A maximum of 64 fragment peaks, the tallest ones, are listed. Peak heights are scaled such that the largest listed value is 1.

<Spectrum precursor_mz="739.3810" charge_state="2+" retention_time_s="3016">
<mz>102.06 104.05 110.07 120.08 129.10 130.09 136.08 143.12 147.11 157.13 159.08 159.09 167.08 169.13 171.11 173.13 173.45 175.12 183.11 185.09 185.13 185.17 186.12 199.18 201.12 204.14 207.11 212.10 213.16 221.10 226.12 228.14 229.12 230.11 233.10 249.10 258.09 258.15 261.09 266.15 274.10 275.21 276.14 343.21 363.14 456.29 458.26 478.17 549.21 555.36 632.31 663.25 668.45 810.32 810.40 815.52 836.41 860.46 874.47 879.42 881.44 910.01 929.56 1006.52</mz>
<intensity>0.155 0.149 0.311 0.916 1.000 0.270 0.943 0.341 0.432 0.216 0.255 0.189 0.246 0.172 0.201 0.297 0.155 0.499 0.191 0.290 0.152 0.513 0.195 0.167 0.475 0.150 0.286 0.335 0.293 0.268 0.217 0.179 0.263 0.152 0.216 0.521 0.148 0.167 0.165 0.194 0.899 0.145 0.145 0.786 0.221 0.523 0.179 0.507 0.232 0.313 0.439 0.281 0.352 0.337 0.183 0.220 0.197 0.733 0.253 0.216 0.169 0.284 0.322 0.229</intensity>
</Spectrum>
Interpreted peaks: y1 +R 175.12, y3 +PA 343.21, y4 +L 456.29, y5 +V 555.36, y6 +L 668.45, y7 +F 815.52, y8 +N 929.56, b2 +[Gln->pyro-Glu]-QH 249.10, b3 +N 363.14, b4 +D 478.17, b5 +A 549.21, b6 +N 663.25, b7 +F 810.32, a2 221.10, immonium H 110.07, immonium F 120.08
Proposed sequence: [Gln->pyro-Glu]-QHNDANFLVLPAR
Match confidence: secure
Other candidates: none close
Modified residues: cyclisation to pyroglutamate on the N-terminus
Chemical formula: C66H100N20O19
Calculated mass: 1476.7474 Da
Error: +0.1 ppm
Share of listed intensity explained: 32%
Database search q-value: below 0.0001

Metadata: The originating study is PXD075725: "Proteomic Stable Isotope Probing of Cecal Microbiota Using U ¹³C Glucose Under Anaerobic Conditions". Conditions of this sample: organism: mouse cecal microbiota; treatment: 100% U-13C glucose labelling; medium: deoxygenated M9 medium with 0.3 g/L sodium thioglycolate; setting: anaerobic incubation. Digestion enzyme: trypsin. Tandem mass spectra were obtained on Orbitrap Fusion Lumos by means of HCD fragmentation.